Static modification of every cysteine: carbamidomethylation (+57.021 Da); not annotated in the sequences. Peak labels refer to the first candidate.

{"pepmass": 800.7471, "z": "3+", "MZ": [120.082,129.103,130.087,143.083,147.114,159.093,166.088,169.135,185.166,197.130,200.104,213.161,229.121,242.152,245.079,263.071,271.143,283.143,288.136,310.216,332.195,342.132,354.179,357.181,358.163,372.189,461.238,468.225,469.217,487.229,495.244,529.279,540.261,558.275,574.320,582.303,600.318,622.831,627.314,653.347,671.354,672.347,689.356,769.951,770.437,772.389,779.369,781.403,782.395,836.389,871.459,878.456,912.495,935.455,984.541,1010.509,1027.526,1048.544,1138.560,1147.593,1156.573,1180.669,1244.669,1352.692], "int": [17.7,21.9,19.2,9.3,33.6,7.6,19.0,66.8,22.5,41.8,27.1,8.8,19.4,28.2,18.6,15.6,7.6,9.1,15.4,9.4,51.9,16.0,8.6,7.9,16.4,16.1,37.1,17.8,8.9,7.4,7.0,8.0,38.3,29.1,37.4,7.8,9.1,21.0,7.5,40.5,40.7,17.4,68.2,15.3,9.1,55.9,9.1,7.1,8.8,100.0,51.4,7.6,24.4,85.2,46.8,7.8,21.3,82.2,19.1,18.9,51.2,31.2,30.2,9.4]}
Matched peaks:
147.114,y1
332.195,y3
461.238,y4
574.320,y5
689.356,y6
836.389,y7
935.455,y8
468.225,y8++
1048.544,y9
1147.593,y10
1244.669,y11
622.831,y11++
143.083,b2
200.104,b3
271.143,b4
372.189,b5
558.275,b6
671.354,b7
912.495,b9
1027.526,b10
1156.573,b11
1352.692,b13
129.103,y1-H2O
130.087,y1-NH3
772.389,y7-CH4SO
871.459,y8-CH4SO
984.541,y9-CH4SO
1180.669,y11-CH4SO
354.179,b5-H2O
540.261,b6-H2O
653.347,b7-H2O
781.403,b8-H2O
782.395,b8-NH3
1010.509,b10-NH3
1138.560,b11-H2O
169.135,int PV-CO
185.166,int VL-CO
197.130,int PV
213.161,int VL
229.121,int LD
242.152,int IQ
245.079,int DE
263.071,int M[Oxidation]D
288.136,int TW
310.216,int PVL
342.132,int DEP
357.181,int QLD
358.163,int LDE
529.279,int TWIQ
159.093,imm. W
Best hit: AAGATWIQLDEPVLVM[Oxidation]DLEGQK, 0.99
Molecular formula: C106H170N26O35S | Calculated mass: 2399.2043 Da | Explained intensity: 91% | Bond coverage: 18 of 21 | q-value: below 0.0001 | Neutral mass: 2399.219 Da | Stretches of unproven order: Q8-L9, G20-Q21

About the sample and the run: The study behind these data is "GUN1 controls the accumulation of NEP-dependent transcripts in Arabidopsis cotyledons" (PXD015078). The specimen is from Arabidopsis thaliana. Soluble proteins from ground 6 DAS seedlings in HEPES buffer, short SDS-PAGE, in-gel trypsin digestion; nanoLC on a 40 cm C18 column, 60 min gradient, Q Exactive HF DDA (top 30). The sample: strain: Col-0; genotype: wild type; material: seedlings (cotyledons); treatment: lincomycin; time: 6 days after sowing; extract: soluble protein fraction. The protein sample was treated with trypsin for digestion.